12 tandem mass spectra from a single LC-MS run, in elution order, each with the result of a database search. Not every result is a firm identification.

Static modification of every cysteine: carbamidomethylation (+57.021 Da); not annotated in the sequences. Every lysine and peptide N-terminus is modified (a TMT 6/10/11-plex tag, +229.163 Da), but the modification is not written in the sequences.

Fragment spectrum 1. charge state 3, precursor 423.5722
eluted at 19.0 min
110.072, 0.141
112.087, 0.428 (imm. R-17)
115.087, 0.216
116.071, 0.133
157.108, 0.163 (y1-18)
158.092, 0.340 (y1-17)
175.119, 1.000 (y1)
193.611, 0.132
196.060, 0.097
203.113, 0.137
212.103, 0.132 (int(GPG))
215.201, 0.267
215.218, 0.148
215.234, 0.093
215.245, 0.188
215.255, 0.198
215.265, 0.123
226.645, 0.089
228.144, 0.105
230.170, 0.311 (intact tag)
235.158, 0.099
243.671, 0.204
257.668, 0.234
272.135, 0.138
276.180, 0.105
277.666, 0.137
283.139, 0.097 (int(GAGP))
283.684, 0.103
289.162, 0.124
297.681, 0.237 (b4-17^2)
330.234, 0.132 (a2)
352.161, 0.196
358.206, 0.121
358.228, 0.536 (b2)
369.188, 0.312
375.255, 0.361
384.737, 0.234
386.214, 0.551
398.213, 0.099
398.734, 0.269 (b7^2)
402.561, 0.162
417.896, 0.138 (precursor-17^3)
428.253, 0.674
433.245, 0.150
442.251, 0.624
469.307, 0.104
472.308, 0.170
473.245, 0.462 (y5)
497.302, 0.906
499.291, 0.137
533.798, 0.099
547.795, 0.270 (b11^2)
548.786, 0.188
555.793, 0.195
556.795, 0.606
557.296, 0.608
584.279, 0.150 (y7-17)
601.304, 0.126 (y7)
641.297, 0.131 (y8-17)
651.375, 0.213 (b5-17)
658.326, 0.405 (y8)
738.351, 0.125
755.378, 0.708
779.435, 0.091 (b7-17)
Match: GAPRGAGPGGSR 0.80 or GARPGAGPGGSR 0.10

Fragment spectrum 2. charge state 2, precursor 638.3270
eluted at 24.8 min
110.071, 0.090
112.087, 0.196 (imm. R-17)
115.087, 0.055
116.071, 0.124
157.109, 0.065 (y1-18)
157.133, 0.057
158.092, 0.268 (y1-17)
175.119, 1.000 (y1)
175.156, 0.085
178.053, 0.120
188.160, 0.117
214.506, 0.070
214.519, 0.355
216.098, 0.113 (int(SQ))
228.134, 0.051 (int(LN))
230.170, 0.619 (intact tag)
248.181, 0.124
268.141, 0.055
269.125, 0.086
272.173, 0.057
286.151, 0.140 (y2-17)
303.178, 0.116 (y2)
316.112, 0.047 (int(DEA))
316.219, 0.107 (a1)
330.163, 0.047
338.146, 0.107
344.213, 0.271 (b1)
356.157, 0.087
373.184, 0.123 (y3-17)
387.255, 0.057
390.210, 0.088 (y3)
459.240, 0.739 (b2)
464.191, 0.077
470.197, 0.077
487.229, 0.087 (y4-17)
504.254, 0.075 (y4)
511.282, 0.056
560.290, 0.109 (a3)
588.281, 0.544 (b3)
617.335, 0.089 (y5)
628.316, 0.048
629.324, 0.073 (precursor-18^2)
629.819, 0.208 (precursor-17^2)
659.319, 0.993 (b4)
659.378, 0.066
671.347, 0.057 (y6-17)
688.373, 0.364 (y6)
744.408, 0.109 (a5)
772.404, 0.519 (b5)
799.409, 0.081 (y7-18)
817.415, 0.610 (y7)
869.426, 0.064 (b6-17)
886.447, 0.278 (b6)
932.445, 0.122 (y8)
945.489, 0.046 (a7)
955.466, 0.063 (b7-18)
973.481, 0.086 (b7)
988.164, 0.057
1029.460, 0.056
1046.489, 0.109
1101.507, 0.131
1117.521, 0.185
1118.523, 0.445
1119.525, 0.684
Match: NDEALNSQR 0.99
PTMs: only the fixed ones; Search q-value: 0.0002; Stretches of unproven order: none

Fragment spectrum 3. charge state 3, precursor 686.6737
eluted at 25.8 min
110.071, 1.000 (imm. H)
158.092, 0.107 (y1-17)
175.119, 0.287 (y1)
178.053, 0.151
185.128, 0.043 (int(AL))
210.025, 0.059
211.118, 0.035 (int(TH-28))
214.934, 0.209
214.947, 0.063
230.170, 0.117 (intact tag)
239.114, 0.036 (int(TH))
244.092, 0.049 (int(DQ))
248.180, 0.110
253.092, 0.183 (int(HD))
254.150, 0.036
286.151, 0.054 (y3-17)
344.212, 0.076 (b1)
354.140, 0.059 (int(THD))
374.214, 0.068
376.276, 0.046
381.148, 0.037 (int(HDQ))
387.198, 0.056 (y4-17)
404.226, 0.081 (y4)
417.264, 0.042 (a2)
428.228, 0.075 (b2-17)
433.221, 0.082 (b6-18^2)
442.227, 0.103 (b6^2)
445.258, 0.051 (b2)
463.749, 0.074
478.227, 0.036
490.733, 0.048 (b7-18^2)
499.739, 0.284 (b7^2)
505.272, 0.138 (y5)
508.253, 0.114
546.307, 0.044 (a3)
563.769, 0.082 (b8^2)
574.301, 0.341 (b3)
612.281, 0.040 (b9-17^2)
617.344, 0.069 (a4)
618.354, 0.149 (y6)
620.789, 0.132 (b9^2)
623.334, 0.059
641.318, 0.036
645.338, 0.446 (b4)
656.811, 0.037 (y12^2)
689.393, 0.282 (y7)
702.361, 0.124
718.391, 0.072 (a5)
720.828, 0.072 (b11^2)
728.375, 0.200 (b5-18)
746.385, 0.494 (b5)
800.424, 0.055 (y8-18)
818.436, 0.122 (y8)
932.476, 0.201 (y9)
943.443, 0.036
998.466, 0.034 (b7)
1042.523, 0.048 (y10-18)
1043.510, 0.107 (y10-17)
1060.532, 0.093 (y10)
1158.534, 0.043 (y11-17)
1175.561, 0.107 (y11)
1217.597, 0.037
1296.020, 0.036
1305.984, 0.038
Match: NTEATHDQNEALTTGAR 0.99
PTMs: only the fixed ones; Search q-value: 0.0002; Stretches of unproven order: T14-A16

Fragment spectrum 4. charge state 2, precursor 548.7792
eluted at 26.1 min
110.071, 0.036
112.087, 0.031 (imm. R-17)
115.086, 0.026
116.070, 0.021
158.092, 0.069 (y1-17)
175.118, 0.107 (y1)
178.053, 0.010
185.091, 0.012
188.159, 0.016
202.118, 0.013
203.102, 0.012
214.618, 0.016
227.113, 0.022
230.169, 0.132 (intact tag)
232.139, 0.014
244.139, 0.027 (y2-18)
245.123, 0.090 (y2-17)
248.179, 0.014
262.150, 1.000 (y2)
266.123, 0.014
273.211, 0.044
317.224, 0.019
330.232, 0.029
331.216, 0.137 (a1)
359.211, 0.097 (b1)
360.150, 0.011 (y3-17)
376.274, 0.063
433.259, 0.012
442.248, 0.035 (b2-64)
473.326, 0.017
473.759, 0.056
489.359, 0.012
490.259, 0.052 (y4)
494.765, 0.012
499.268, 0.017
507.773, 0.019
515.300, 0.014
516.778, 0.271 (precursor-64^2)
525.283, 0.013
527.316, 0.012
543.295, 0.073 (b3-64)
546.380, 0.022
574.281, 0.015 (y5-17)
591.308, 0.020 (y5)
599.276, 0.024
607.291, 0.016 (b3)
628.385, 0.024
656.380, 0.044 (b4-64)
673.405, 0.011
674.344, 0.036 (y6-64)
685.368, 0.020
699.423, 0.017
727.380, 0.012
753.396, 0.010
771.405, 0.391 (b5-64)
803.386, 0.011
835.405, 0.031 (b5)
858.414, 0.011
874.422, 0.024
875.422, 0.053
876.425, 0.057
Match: EM[+15.9949]TLDSR 0.99
PTMs: oxidation on M2; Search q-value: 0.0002; Stretches of unproven order: L4-D5

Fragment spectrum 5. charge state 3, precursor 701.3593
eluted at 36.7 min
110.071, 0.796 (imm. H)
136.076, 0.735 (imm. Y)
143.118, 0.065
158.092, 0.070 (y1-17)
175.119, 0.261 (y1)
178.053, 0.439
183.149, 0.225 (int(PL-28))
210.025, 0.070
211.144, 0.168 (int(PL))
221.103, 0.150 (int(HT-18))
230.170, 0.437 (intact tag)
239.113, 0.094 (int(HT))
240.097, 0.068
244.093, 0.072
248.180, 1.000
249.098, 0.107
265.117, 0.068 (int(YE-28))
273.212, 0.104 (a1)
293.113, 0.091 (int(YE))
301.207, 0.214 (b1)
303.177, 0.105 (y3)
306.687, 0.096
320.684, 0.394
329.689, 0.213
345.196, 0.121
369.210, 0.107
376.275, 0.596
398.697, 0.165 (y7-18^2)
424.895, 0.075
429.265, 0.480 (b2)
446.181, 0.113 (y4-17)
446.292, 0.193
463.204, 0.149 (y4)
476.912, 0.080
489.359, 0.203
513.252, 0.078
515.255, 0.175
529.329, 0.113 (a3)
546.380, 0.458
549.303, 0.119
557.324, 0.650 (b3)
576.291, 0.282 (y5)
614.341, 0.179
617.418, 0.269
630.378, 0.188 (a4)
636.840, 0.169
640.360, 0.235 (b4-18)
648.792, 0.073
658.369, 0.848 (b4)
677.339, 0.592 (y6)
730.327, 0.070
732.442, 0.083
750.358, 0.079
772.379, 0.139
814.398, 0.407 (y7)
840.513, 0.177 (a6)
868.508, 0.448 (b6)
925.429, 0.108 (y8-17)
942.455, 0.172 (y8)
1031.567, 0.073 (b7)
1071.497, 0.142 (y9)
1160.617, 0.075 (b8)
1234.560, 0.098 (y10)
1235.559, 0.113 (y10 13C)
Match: AQQTPLYEQHTLCGAR 0.99
PTMs: only the fixed ones; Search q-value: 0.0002; Stretches of unproven order: P5-L6, G14-A15

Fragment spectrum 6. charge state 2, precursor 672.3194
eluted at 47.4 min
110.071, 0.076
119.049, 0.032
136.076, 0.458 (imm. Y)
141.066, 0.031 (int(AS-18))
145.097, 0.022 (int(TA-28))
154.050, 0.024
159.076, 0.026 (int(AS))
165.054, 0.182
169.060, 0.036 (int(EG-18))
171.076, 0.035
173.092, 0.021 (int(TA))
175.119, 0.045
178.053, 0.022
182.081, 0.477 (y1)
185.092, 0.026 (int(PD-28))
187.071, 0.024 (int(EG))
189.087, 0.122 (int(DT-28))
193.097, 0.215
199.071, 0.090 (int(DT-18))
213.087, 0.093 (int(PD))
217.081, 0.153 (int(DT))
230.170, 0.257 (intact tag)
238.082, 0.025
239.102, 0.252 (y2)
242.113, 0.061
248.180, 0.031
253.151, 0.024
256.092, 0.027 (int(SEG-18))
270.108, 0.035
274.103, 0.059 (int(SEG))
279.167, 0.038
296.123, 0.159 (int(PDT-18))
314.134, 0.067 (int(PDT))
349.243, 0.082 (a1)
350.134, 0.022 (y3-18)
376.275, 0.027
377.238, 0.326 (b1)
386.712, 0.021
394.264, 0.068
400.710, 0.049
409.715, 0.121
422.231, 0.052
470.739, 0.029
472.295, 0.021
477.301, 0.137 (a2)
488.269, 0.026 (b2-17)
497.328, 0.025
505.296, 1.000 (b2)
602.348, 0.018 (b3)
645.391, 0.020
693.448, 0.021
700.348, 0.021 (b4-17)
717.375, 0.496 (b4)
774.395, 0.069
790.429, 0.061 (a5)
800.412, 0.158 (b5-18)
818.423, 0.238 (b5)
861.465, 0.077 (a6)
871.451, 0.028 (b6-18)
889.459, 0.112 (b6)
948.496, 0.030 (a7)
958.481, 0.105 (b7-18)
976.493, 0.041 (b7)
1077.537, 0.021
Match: FQPDTASEGY 0.99
PTMs: only the fixed ones; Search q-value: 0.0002; Stretches of unproven order: none

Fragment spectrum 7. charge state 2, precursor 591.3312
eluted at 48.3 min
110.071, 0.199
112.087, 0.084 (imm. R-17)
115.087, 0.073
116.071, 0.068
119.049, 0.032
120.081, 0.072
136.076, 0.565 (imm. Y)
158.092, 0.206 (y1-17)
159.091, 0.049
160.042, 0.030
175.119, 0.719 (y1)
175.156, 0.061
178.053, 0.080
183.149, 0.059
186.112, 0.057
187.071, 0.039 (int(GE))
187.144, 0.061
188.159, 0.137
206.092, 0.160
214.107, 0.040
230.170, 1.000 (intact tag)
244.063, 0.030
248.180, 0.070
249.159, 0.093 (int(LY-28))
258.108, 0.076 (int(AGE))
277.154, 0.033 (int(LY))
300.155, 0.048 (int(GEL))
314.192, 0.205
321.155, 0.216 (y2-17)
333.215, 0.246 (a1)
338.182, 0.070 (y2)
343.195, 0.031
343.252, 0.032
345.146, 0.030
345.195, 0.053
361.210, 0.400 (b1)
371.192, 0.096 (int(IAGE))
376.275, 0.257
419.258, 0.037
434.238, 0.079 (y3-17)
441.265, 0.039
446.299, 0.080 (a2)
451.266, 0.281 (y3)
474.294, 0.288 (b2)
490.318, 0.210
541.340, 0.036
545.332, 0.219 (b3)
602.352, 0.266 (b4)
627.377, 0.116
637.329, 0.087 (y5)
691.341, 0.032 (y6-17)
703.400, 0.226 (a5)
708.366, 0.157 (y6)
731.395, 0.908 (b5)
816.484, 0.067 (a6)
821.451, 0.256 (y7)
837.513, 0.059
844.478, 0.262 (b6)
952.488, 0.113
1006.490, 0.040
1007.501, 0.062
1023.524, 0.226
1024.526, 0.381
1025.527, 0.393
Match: MIAGELYR 0.99
PTMs: only the fixed ones; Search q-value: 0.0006; Stretches of unproven order: none

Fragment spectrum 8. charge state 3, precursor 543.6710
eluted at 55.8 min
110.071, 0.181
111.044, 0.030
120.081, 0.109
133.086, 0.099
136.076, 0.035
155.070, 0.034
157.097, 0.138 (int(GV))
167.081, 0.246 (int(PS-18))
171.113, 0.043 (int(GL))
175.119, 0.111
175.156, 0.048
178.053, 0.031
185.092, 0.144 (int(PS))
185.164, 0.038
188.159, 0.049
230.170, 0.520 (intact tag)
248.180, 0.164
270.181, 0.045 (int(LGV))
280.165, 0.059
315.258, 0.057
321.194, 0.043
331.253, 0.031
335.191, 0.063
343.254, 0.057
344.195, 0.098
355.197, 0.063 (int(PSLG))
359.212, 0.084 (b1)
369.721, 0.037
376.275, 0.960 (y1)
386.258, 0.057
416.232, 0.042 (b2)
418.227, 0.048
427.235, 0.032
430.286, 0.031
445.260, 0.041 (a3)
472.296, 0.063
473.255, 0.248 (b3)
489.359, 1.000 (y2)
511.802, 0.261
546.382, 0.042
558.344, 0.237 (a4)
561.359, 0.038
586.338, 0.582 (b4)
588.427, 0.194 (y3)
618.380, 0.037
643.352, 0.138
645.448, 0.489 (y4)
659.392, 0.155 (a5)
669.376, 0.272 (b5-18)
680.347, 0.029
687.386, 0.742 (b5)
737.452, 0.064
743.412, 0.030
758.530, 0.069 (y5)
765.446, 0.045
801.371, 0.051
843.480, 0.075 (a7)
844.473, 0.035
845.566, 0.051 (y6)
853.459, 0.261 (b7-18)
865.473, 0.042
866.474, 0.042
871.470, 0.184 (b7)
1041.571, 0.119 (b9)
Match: EGGLTPSLGVLK 0.99
PTMs: only the fixed ones; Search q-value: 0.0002; Stretches of unproven order: none

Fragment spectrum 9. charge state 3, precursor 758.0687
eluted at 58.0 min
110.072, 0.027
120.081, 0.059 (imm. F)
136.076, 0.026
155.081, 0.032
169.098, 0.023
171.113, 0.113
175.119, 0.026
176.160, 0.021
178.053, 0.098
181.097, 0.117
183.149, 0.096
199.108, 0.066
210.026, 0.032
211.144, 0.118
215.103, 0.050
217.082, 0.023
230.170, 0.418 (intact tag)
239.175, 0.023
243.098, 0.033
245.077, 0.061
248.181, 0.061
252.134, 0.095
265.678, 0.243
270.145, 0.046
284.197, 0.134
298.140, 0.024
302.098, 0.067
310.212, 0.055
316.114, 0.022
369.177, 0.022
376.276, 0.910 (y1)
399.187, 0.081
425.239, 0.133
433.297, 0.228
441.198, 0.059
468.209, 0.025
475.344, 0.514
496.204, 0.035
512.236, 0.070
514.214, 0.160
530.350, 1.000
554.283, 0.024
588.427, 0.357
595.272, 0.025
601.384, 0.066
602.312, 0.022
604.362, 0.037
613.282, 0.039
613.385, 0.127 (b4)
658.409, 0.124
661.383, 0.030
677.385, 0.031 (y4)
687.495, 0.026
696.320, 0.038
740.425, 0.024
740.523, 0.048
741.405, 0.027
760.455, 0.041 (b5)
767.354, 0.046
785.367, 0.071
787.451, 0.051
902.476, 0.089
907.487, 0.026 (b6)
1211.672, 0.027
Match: VINGFM[+15.9949]IQGGGFEPGM[+15.9949]K 0.90
PTMs: oxidation on M6 and oxidation on M16; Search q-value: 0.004; Stretches of unproven order: V1-G4, I7-E13, P14-M16

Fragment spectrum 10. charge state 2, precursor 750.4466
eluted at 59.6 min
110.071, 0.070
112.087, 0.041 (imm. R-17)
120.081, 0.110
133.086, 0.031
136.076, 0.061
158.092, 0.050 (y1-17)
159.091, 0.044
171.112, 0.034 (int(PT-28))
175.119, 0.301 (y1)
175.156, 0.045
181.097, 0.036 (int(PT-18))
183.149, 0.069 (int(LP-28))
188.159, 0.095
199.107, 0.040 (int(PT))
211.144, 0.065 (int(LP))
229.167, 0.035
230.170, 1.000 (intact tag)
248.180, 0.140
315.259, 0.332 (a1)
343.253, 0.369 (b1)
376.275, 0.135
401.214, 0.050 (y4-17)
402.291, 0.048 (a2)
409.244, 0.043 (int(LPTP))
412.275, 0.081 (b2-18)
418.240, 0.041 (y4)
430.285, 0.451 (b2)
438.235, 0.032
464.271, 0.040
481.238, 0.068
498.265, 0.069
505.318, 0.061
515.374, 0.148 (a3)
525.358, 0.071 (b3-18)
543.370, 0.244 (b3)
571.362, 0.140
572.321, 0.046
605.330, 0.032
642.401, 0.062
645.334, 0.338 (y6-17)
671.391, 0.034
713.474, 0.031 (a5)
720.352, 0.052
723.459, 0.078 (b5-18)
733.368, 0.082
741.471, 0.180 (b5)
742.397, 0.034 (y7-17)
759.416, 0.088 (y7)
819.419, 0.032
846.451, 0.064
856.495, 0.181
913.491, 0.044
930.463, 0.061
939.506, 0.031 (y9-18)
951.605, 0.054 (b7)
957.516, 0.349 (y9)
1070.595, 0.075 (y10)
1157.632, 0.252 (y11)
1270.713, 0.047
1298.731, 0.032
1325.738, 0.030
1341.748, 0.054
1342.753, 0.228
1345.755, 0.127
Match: ISLPTPIMSGVR 0.99
PTMs: only the fixed ones; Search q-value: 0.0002; Stretches of unproven order: P4-T5, P6-I7, S9-V11

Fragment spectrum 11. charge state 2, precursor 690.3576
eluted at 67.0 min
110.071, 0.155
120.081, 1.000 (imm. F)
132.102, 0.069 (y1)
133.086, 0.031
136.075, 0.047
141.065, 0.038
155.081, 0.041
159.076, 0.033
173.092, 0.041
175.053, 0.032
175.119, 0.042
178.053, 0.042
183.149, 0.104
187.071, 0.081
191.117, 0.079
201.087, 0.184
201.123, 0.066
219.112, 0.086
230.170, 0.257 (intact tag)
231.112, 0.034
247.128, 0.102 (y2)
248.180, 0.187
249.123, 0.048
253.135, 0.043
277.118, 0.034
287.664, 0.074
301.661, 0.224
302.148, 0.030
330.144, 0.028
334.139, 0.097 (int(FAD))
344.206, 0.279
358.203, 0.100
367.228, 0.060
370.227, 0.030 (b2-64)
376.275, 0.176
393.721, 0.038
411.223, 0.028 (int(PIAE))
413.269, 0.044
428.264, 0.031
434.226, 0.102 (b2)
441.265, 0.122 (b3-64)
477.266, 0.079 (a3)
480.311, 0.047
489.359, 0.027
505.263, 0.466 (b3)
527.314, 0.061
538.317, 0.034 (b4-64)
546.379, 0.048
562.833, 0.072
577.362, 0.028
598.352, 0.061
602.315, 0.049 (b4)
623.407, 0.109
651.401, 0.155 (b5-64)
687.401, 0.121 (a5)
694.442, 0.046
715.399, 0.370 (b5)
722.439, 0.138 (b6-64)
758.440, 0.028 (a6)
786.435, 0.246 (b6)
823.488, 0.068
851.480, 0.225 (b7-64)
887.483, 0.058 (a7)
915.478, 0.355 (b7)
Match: GM[+15.9949]APIAEFADL 0.99
PTMs: oxidation on M2; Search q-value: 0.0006; Stretches of unproven order: G1-M2, F8-A9

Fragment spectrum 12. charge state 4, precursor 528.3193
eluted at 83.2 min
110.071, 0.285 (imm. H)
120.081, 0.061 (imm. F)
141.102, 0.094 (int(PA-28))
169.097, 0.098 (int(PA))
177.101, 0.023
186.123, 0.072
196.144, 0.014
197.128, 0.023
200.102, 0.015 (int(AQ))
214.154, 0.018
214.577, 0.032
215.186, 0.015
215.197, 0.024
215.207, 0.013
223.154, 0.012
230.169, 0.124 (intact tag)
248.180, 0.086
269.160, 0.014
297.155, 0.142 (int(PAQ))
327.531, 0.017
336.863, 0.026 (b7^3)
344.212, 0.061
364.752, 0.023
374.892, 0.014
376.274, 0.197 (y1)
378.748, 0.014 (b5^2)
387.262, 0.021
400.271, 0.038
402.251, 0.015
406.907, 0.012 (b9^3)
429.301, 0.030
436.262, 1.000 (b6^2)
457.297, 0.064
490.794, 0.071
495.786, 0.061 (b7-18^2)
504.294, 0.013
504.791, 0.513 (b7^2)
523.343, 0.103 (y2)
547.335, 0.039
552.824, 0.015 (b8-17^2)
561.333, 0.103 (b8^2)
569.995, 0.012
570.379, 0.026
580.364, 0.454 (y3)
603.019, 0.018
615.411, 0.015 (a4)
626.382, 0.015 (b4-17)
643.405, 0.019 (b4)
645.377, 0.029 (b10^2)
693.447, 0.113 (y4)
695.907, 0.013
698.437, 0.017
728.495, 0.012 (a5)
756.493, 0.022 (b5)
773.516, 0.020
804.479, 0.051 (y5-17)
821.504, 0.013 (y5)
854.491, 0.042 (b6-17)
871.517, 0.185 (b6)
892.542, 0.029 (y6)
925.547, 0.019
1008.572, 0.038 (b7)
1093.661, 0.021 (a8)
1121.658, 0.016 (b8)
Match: RGTVIDHIPAQIGFK 0.99
PTMs: only the fixed ones; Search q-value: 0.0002; Stretches of unproven order: R1-V4

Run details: Proteins were digested with trypsin.